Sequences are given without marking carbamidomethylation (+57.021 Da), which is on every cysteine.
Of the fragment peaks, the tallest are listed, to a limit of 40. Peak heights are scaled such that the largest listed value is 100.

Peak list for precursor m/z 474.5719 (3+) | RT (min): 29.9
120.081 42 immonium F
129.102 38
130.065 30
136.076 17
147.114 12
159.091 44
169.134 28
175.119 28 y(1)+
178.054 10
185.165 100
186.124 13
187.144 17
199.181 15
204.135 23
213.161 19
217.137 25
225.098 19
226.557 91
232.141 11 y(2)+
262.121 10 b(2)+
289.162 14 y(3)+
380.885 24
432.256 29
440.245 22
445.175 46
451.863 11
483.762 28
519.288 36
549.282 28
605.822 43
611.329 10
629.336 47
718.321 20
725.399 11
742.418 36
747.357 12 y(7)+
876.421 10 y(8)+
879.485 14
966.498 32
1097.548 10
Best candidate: FNVGKESEELGGR
Assignment confidence: 90%
Modified residues: none
Chemical formula: C60H96N18O22
Matched intensity: 12%
Cleavages seen: 6 of 12
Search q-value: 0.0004
Precursor neutral mass: 1420.694 Da
Residues whose order the peaks leave open: F1-N2, V3-K5, S7-L10
Looks chimeric with: VILMSHLGRPDGK (3+), giving y(1)+ 147.114, y(2)+ 204.135, b(2)+ 213.161, y(6)+ 629.336, y(7)+ 742.418, y(8)+ 879.485, y(10)+ 1097.548

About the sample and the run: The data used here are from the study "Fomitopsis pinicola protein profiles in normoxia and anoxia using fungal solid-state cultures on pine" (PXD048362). Organism: Fomitopsis pinicola. Digestion: trypsin. Acquired on Orbitrap Exploris 480.